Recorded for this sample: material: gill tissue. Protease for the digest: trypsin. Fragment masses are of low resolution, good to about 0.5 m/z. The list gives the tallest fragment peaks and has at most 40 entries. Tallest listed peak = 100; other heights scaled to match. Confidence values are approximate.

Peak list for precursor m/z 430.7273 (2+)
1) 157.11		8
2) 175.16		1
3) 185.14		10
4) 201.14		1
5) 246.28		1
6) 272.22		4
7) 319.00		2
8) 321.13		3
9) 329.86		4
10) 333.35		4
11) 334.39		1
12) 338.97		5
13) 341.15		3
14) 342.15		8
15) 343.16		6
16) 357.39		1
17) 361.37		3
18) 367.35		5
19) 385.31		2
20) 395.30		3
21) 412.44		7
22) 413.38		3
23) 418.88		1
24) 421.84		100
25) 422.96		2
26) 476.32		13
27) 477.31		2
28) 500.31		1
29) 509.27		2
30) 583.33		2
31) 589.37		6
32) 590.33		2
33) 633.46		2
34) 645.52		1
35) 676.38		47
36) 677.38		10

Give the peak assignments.
421.84: p-H2O++; 676.38: y6; 476.32: y4; 185.14: b2; 677.38: y6 isotope; 589.37: y5; 367.35: b4-H2O; 338.97: y6++; 272.22: b3; 395.30: y7++; 361.37: y3; 385.31: b4; 590.33: y5 isotope; 477.31: y4 isotope; 500.31: b5; 175.16: y1

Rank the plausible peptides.
ALSIDEGR
Chance of being right: 99%

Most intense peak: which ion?
That peak, m/z 421.84, is p-H2O++: the whole peptide after loss of water.

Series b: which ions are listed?
b2, b3, b4 and b5.

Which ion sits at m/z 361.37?
m/z 361.37 is y3: the last 3 residues (EGR), charge 1+.

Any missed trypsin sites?
No missed cleavages.